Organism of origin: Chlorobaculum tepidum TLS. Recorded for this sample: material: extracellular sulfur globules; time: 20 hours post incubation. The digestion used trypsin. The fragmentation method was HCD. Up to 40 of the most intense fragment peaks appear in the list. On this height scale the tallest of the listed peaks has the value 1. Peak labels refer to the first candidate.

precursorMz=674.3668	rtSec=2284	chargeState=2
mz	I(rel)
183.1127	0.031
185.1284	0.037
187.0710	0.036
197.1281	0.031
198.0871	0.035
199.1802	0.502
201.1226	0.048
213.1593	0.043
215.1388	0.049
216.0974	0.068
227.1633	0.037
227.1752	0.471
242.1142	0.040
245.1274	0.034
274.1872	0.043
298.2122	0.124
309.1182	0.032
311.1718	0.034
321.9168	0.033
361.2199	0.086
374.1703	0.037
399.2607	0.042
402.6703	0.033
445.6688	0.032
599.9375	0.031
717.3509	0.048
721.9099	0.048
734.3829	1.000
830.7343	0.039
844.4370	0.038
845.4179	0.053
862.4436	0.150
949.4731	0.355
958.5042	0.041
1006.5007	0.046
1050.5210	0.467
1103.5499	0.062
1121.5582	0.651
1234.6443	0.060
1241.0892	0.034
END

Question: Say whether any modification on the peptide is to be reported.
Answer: No, none to report.

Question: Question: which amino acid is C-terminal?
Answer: Arginine (R)

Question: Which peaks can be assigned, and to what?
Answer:
y6	734.38
y10	1121.56
a2	199.18
b2	227.18
y9	1050.52
y8	949.47
y7	862.44
b3	298.21
y3	361.22
internal-SQ	216.10
y10-H2O	1103.55
y11	1234.64
y7-NH3	845.42
y6-NH3	717.35
y2	274.19
b4	399.26
y7-H2O	844.44
internal-PFE	374.17
internal-LA	185.13
internal-SQ-H2O	198.09
internal-PF	245.13

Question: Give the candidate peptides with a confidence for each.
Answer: LLATSQPFESVR (firm)

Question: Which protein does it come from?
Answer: tRNA-splicing ligase RtcB (rtcB, Q8KET1), residues 104 to 115.

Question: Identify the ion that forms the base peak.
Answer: The ion at m/z 734.3829 is y6, corresponding to the last 6 residues (PFESVR), charge 1+.